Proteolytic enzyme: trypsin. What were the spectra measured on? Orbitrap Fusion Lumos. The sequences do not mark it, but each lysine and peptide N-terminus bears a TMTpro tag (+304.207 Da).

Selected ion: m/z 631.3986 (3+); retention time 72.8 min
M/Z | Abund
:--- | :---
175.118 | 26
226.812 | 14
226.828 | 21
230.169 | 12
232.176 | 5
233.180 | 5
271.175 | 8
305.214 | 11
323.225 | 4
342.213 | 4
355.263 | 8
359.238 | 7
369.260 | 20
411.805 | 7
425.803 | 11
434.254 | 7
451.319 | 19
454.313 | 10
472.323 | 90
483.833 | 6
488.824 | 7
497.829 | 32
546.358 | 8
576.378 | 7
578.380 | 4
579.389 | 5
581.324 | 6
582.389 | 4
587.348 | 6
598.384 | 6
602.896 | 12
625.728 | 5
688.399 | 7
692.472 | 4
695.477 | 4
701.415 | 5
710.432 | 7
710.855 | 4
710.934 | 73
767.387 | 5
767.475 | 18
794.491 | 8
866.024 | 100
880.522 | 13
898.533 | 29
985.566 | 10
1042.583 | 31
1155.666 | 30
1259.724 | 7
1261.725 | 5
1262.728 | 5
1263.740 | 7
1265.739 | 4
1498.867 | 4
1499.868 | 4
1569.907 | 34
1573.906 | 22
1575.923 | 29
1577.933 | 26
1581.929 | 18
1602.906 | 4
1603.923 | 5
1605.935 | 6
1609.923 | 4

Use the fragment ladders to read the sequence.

For the precursor at m/z 631.3986 in charge state 3+, the neutral mass is 1891.174 Da.

y series (read from the C-terminus; start 19.018, water plus a proton):
y1 175.118: +156.100 = R
y3 359.238: +184.120 = a gap, perhaps A + L/I
y4 472.323: +113.085 = L/I
y5 587.348: +115.025 = D
y6 688.399: +101.051 = T
y8 898.533: +210.134 = a gap, perhaps L/I + P
y9 985.566: +87.033 = S
y10 1042.583: +57.017 = G
y11 1155.666: +113.083 = L/I
The gap from the last y ion to the whole peptide (MH+) is 736.52, which corresponds to K(+304.21) with the terminal +304.21

These steps get as far as KLGS(210.134 Da)TDL(184.120 Da)R, leaving the gaps open. Each L may be isoleucine.

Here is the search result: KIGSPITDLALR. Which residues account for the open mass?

- PI: calculated 210.137, observed 210.134
- AL: calculated 184.121, observed 184.120
Whole peptide: calculated 1891.175 Da, measured 1891.174.

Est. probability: 99%
Peak annotations: y1+ 175.118, y2-NH3+ 271.175, tag ion 305.214, y3-NH3+ 342.213, y3+ 359.238, b1++ 369.260, b2++ 425.803, b3++ 454.313, y4+ 472.323, b4-H2O++ 488.824, b4++ 497.829, b5++ 546.358, y5+ 587.348, b6++ 602.896, precursor-NH3+++ 625.728, y6+ 688.399, b8++ 710.934, b9++ 767.475, y8-H2O+ 880.522, y8+ 898.533, y9+ 985.566, y10+ 1042.583, y11+ 1155.666